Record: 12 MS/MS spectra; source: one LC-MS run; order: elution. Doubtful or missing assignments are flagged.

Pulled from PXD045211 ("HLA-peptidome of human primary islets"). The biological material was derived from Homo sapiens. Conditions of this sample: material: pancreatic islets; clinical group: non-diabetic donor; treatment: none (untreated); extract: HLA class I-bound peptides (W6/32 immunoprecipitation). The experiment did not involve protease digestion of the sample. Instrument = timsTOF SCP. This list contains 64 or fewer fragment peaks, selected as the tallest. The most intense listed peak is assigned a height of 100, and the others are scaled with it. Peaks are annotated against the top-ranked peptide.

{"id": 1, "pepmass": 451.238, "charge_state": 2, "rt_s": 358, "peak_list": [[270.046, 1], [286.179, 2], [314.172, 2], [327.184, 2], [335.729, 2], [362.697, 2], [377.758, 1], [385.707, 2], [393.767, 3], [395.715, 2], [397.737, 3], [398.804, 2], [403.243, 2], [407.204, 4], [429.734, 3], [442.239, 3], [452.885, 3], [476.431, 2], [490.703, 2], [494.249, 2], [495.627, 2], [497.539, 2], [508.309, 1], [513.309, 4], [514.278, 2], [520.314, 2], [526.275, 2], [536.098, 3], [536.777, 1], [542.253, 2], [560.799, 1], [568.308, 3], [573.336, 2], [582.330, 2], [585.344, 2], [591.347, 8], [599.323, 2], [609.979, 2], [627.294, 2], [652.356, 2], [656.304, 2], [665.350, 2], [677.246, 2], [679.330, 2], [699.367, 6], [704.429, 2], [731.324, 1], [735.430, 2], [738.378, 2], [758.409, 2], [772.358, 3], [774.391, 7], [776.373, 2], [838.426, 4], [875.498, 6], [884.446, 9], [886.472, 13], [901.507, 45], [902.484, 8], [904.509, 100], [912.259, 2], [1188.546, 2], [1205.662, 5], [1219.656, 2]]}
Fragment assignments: no assignments
Matches: unassigned

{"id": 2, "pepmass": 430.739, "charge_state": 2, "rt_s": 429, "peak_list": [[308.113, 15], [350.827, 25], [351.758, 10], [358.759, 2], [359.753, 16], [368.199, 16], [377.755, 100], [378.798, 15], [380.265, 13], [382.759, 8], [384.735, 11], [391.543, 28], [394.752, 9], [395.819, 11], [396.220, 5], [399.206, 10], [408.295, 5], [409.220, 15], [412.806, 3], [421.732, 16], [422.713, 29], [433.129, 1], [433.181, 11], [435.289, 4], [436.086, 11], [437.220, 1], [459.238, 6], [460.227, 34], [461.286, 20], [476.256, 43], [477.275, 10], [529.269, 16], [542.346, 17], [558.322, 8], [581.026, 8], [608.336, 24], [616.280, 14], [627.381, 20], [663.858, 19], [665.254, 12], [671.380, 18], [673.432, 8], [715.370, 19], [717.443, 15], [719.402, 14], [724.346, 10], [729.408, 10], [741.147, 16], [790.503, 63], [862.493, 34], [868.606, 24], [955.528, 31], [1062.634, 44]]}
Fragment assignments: no assignments
Matches: not identified

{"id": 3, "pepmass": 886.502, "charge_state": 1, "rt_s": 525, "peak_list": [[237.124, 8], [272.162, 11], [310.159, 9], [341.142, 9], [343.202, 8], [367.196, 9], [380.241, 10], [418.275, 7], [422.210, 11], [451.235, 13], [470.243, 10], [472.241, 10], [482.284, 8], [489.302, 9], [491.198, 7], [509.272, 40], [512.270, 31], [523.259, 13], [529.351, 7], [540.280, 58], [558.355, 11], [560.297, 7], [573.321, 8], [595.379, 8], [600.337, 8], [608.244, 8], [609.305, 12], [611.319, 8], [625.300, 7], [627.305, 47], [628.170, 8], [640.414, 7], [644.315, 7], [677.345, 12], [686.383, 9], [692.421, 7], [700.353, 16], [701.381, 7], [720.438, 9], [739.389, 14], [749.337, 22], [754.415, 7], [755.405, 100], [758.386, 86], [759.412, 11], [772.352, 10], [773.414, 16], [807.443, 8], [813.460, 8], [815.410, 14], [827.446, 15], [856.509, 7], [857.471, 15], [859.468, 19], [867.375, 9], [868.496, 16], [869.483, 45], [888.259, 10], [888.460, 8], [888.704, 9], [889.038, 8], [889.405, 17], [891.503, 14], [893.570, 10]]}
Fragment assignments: [(418.275, "y4"), (489.302, "y5 +A"), (701.381, "y7 +PD"), (758.386, "y8 +G"), (540.280, "b6"), (627.305, "b7 +S"), (755.405, "b8 +K"), (451.235, "b5-H2O"), (523.259, "b6-NH3"), (609.305, "b7-H2O"), (868.496, "precursor-H2O"), (869.483, "precursor-NH3"), (341.142, "internal GPDA")]
Matches: {"KGPDAASKL": 0.99}
Modified residues: none
Elemental formula: C38H67N11O13
Explained intensity: 43%

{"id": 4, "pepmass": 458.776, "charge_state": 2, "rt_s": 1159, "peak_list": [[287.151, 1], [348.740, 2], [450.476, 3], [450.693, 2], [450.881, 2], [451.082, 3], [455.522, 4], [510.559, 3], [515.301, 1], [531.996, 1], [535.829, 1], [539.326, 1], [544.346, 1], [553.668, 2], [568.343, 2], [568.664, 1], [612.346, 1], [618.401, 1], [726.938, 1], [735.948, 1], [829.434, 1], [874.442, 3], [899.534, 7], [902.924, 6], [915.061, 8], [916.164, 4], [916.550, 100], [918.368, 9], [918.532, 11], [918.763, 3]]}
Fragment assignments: no assignments
Matches: no peptide assigned

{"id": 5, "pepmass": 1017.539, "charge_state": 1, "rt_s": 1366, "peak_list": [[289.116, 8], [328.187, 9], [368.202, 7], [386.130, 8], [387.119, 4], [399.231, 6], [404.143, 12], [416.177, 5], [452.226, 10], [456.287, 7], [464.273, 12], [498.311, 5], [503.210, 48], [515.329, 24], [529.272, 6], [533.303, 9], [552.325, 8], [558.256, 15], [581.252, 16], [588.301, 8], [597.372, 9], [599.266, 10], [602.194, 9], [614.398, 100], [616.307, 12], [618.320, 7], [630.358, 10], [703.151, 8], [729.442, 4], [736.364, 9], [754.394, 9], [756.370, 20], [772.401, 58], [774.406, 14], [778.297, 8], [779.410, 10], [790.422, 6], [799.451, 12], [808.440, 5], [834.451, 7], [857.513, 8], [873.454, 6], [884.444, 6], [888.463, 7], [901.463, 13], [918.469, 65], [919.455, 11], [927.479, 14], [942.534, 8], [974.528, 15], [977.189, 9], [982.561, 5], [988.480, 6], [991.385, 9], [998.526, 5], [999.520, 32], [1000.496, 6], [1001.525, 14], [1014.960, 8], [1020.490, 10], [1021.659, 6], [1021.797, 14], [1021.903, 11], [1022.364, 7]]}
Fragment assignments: [(515.329, "y4"), (614.398, "y5 +V"), (729.442, "y6 +D"), (289.116, "b3 +SNS"), (404.143, "b4 +D"), (503.210, "b5 +V"), (616.307, "b6 +I"), (772.401, "b7 +R"), (498.311, "y4-NH3"), (597.372, "y5-NH3"), (799.451, "y7-NH3"), (386.130, "b4-H2O"), (387.119, "b4-NH3"), (599.266, "b6-NH3"), (754.394, "b7-H2O"), (588.301, "a6"), (999.520, "precursor-H2O"), (1000.496, "precursor-NH3"), (328.187, "internal DVI"), (416.177, "internal NSDV")]
Matches: {"SNSDVIRQV": 0.95}
Modified residues: none
Elemental formula: C41H72N14O16
Explained intensity: 45%

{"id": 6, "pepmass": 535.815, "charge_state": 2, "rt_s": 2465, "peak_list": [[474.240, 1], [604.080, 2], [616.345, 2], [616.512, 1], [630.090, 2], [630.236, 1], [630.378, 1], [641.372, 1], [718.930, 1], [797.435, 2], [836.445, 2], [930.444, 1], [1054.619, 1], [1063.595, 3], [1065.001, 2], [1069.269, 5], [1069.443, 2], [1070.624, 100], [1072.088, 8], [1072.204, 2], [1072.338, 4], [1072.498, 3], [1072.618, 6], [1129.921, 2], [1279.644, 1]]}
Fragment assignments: no assignments
Matches: not identified

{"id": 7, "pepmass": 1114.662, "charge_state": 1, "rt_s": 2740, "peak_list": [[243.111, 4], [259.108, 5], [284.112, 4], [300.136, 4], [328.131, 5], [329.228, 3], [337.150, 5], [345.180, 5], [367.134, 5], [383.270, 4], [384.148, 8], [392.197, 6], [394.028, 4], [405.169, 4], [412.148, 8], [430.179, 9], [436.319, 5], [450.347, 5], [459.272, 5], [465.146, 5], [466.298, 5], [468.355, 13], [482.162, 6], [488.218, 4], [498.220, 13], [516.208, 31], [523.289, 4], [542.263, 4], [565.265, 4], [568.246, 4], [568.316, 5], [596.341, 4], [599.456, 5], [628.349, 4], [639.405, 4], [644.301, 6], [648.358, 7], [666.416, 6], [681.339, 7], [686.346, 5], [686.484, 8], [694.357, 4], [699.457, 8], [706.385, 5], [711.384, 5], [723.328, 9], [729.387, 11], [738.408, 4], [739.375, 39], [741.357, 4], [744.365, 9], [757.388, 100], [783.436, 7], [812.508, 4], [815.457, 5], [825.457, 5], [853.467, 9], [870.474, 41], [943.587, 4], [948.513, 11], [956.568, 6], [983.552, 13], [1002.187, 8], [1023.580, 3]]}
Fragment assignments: [(599.456, "y5"), (686.484, "y6 +S"), (943.587, "y8 +QE"), (300.136, "b3 +GNQ"), (516.208, "b5 +ES"), (644.301, "b6 +K"), (757.388, "b7 +L"), (870.474, "b8 +I"), (983.552, "b9 +I"), (739.375, "b7-H2O"), (488.218, "a5"), (729.387, "a7"), (243.111, "internal NQ"), (345.180, "internal ESK"), (468.355, "internal KLII")]
Matches: {"GNQESKLIIL": 0.98}
Modified residues: none
Elemental formula: C49H87N13O16
Explained intensity: 51%

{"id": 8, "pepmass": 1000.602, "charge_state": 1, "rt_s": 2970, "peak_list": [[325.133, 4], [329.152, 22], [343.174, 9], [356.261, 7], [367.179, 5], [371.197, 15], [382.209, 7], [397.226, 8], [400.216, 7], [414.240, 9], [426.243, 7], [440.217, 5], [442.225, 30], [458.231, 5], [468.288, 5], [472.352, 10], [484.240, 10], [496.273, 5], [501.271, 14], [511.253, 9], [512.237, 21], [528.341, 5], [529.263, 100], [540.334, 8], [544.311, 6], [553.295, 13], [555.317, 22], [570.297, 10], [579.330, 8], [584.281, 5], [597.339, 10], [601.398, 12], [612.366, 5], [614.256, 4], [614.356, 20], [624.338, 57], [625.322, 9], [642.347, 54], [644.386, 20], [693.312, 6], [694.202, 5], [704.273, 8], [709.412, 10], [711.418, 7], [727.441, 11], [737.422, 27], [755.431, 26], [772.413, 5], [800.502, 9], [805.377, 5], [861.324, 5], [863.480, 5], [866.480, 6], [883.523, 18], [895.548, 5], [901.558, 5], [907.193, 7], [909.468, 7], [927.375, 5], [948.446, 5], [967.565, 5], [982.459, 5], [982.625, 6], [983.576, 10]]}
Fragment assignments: [(472.352, "y4"), (601.398, "y5 +E"), (800.502, "y7 +AQ"), (400.216, "b4"), (529.263, "b5 +E"), (642.347, "b6 +I"), (755.431, "b7 +L"), (883.523, "b8 +K"), (895.548, "y8-H2O"), (382.209, "b4-H2O"), (511.253, "b5-H2O"), (512.237, "b5-NH3"), (624.338, "b6-H2O"), (625.322, "b6-NH3"), (737.422, "b7-H2O"), (866.480, "b8-NH3"), (501.271, "a5"), (614.356, "a6"), (727.441, "a7"), (983.576, "precursor-NH3"), (329.152, "internal AQE"), (371.197, "internal QEI"), (442.225, "internal IAQE")]
Matches: {"SIAQEILKV": 0.95}
Modified residues: none
Elemental formula: C45H81N11O14
Explained intensity: 63%

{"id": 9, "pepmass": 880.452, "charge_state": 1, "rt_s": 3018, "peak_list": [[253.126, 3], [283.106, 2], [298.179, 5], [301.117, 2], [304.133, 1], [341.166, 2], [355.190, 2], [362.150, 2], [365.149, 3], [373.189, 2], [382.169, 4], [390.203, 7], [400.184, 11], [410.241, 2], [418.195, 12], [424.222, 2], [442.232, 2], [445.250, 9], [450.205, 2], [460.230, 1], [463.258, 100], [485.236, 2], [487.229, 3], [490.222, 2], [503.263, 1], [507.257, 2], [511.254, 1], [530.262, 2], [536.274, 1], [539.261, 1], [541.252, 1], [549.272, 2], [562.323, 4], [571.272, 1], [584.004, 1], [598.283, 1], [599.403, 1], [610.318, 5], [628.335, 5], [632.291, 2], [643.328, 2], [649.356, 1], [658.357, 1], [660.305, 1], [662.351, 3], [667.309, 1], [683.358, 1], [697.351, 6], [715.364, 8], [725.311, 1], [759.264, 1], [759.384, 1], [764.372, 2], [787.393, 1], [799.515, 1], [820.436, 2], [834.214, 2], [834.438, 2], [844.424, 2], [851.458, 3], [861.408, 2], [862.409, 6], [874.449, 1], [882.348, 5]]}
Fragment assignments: [(253.126, "y2 +SF"), (463.258, "y4 +PL"), (562.323, "y5 +V"), (649.356, "y6 +S"), (418.195, "b5"), (628.335, "b7 +PL"), (715.364, "b8 +S"), (445.250, "y4-H2O"), (301.117, "b4-H2O"), (400.184, "b5-H2O"), (610.318, "b7-H2O"), (697.351, "b8-H2O"), (390.203, "a5"), (298.179, "internal PLS")]
Matches: {"GSSSVPLSF": 0.95}
Modified residues: none
Elemental formula: C39H61N9O14
Explained intensity: 65%

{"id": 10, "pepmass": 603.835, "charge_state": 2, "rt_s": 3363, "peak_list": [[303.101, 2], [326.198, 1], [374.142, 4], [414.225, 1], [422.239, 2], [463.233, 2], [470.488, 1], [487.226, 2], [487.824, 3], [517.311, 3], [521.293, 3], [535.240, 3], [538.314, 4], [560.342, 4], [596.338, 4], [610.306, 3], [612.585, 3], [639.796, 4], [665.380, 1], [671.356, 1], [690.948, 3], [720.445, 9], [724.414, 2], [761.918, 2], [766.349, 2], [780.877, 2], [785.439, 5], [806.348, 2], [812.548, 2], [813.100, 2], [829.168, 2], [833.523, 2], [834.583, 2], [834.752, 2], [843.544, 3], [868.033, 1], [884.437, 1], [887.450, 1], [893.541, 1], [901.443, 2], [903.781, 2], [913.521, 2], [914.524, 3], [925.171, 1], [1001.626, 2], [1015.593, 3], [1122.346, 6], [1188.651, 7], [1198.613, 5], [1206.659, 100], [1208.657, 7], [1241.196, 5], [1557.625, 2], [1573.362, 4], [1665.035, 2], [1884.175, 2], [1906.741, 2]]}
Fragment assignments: [(422.239, "y3 +KQF"), (720.445, "y6 +GKL"), (833.523, "y7 +L"), (517.311, "y9²⁺ +EA"), (303.101, "b2 +(+42.01)-ME"), (374.142, "b3 +A"), (487.226, "b4 +L"), (785.439, "b7 +GKL"), (913.521, "b8 +K"), (521.293, "b9²⁺ +Q"), (1015.593, "y9-H2O"), (1206.659, "precursor")]
Matches: {"(+42.01)-MEALGKLKQF": 0.90}
Modified residues: acetylation on the N-terminus
Elemental formula: C55H91N13O15S
Explained intensity: 54%

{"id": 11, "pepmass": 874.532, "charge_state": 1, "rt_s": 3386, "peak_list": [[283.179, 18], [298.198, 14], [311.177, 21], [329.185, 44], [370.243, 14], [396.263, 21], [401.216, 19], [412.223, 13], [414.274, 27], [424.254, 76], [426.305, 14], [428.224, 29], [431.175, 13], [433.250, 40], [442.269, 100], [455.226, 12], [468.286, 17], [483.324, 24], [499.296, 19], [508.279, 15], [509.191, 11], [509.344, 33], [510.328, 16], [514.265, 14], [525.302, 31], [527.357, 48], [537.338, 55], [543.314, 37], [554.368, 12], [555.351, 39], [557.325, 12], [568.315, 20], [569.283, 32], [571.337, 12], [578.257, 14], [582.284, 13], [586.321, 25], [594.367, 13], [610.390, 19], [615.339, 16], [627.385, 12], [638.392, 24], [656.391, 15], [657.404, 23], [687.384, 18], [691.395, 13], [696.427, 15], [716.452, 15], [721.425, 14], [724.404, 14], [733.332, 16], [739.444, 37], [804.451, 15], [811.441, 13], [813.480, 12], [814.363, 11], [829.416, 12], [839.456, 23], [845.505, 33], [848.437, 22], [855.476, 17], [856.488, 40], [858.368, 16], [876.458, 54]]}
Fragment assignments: [(433.250, "y4"), (716.452, "y7 +LGI"), (329.185, "b4"), (442.269, "b5 +I"), (555.351, "b6 +I"), (656.391, "b7 +T"), (311.177, "b4-H2O"), (424.254, "b5-H2O"), (537.338, "b6-H2O"), (638.392, "b7-H2O"), (739.444, "b8-H2O"), (414.274, "a5"), (527.357, "a6"), (856.488, "precursor-H2O")]
Matches: {"GTLGIITTV": 0.70, "GGITLLTLS": 0.20}
More than one peptide fits the precursor and some of the fragments.

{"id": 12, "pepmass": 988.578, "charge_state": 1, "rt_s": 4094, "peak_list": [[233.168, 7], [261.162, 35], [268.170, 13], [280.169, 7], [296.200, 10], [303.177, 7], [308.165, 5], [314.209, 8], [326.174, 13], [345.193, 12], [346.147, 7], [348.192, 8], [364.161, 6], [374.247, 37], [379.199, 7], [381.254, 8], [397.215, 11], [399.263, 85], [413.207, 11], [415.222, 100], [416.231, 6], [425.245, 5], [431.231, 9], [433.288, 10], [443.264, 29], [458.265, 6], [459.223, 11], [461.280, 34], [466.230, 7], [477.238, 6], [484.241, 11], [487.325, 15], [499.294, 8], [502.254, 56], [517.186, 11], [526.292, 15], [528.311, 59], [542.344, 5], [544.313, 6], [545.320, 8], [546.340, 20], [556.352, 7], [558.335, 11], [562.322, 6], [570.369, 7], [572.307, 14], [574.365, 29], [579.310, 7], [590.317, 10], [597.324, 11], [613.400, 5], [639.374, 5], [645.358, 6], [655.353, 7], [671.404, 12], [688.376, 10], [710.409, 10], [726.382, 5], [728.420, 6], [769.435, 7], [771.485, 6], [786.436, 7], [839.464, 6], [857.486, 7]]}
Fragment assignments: [(399.263, "y4"), (528.311, "y5 +E"), (728.420, "y7 +LS"), (261.162, "b2 +FL"), (374.247, "b3 +L"), (461.280, "b4 +S"), (590.317, "b5 +E"), (786.436, "b7 +PV"), (857.486, "b8 +A"), (381.254, "y4-H2O"), (597.324, "y6-H2O"), (710.409, "y7-H2O"), (443.264, "b4-H2O"), (572.307, "b5-H2O"), (839.464, "b8-H2O"), (233.168, "a2"), (433.288, "a4"), (562.322, "a5"), (268.170, "internal PVA"), (296.200, "internal LLS-H2O"), (308.165, "internal EPV-H2O"), (314.209, "internal LLS"), (326.174, "internal EPV"), (397.215, "internal EPVA"), (413.207, "internal SEPV")]
Matches: {"FLLSEPVAL": 0.80, "FLLLSPVEA": 0.10}
More than one peptide fits the precursor and some of the fragments.